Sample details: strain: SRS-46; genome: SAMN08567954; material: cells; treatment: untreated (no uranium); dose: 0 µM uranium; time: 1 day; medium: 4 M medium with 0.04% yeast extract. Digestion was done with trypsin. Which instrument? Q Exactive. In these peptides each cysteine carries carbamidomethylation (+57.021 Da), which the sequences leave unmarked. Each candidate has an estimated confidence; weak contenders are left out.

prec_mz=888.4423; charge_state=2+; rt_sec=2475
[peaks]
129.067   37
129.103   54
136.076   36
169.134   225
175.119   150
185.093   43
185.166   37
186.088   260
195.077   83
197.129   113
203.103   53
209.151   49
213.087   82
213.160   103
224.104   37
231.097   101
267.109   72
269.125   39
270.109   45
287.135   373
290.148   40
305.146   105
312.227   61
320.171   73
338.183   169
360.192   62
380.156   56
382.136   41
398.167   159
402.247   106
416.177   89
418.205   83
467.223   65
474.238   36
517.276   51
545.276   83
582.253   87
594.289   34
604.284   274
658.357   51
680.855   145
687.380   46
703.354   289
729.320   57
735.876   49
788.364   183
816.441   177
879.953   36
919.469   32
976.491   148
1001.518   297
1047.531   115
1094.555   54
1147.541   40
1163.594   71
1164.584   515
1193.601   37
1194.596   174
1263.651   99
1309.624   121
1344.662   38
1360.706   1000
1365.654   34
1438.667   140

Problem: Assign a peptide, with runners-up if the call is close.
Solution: ETGQPVYNAIVWQDR - 99%

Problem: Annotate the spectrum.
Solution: 136.076 [imm Y]; 169.134 [int(PV-CO)]; 175.119 [y1+]; 185.166 [int(IV-CO)]; 186.088 [int(GQ)]; 197.129 [int(PV)]; 203.103 [a2+]; 213.087 [b2-H2O+]; 213.160 [int(IV)]; 231.097 [b2+]; 269.125 [int(TGQ-H2O)]; 270.109 [b3-H2O+]; 287.135 [int(TGQ)]; 290.148 [y2+]; 360.192 [int(PVY)]; 398.167 [b4-H2O+]; 416.177 [b4+]; 418.205 [y3+]; 474.238 [int(PVYN)]; 545.276 [int(PVYNA)]; 594.289 [b6-H2O+]; 604.284 [y4+]; 658.357 [int(PVYNAI)]; 680.855 [y11++]; 703.354 [y5+]; 735.876 [y12-H2O++]; 816.441 [y6+]; 1001.518 [y8+]; 1164.584 [y9+]; 1263.651 [y10+]; 1360.706 [y11+]

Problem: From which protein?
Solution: Glycerol kinase (glpK, A0A0J5XDW6, Burkholderia cepacia), residues 92 to 106; it is shared, with other genes numbering 1.

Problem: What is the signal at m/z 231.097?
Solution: m/z 231.097 = b2+; the first 2 residues (ET), charge 1+.